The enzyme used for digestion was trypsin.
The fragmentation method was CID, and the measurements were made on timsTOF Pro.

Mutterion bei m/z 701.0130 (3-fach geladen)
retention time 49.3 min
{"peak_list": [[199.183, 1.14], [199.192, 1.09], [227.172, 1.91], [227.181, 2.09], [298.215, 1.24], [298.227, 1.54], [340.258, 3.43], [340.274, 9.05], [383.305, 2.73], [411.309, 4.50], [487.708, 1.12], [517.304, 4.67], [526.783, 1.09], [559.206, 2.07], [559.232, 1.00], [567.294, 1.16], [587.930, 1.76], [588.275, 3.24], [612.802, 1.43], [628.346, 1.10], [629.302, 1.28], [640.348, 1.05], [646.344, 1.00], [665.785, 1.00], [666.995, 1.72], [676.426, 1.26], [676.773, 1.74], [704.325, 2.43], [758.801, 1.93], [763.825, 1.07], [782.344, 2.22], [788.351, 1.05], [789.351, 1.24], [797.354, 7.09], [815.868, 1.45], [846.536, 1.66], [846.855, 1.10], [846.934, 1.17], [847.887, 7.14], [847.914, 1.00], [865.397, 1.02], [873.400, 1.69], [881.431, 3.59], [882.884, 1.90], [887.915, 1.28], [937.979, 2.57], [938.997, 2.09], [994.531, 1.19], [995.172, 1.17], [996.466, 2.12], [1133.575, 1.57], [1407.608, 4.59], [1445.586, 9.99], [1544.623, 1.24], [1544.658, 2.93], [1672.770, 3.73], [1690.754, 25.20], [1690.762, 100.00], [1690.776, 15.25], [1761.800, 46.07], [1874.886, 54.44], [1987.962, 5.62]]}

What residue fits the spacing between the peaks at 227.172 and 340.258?
Peak-to-peak difference 113.086; matches leucine or isoleucine (L/I), residue mass 113.084.

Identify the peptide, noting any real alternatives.
  LILAPWC[Carbamidomethyl]DEEEVERDVK	confident, 99%

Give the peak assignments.
1874.886 -> y15 | 1761.800 -> y14 | 1690.754 -> y13 | 797.354 -> y12 2+ | 1987.962 -> y16 | 517.304 -> y4 | 1407.608 -> y11 | 1672.770 -> y13-H2O | 340.258 -> b3 | 227.172 -> b2 | 587.930 -> y14 3+ | 676.426 -> b6-H2O | 298.215 -> internal ILA | 199.183 -> a2 | 628.346 -> y5-H2O | 788.351 -> y12-H2O 2+ | 646.344 -> y5